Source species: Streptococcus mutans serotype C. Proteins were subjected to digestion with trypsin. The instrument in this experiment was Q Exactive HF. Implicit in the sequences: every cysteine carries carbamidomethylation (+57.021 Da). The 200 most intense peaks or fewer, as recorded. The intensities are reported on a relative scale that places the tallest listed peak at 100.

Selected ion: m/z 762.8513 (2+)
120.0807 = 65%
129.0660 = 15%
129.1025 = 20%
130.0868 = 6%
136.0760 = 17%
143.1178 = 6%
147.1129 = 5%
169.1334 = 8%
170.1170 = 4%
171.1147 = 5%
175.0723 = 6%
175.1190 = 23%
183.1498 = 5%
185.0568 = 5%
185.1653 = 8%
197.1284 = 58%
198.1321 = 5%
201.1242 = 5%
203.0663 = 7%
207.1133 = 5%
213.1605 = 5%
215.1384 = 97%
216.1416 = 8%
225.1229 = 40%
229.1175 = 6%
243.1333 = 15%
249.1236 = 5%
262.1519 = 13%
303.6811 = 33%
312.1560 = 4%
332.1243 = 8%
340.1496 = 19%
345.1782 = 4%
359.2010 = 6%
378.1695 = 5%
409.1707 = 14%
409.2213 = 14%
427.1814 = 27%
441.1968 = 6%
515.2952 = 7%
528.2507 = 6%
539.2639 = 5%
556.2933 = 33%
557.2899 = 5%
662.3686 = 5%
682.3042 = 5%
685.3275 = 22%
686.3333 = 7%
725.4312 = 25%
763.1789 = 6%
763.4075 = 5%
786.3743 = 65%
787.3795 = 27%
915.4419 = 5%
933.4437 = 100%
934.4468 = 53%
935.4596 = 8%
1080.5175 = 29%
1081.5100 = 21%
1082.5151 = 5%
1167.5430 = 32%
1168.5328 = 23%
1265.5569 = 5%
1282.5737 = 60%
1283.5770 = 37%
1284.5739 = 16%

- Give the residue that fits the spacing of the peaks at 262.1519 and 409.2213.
  The distance between the peaks is 147.0694, which fits the residue mass of phenylalanine (F), 147.0684.

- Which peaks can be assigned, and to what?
  933.4437	y7
215.1384	a2
786.3743	y6
120.0807	immonium F
1282.5737	y10
934.4468	y7 M+1
225.1229	b2-H2O
1283.5770	y10 M+1
556.2933	y4
1167.5430	y9
1080.5175	y8
787.3795	y6 M+1
427.1814	b4-H2O
175.1190	y1
685.3275	y5
340.1496	b3-H2O
1284.5739	y10 M+2
243.1333	b2
409.2213	y3
262.1519	y2
216.1416	a2 M+1
203.0663	int DS
686.3333	y5 M+1
229.1175	int ID
175.0723	int DS-CO
249.1236	int FT
185.0568	int DS-H2O
915.4419	y7-H2O
1265.5569	y10-NH3
201.1242	int ID-CO
539.2639	y4-NH3

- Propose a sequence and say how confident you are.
  EIDSFFTEFFSR
Posterior probability: 99%

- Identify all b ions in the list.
  b2.

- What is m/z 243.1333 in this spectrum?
  That peak, m/z 243.1333, is b2: the first 2 residues (EI), charge 1+.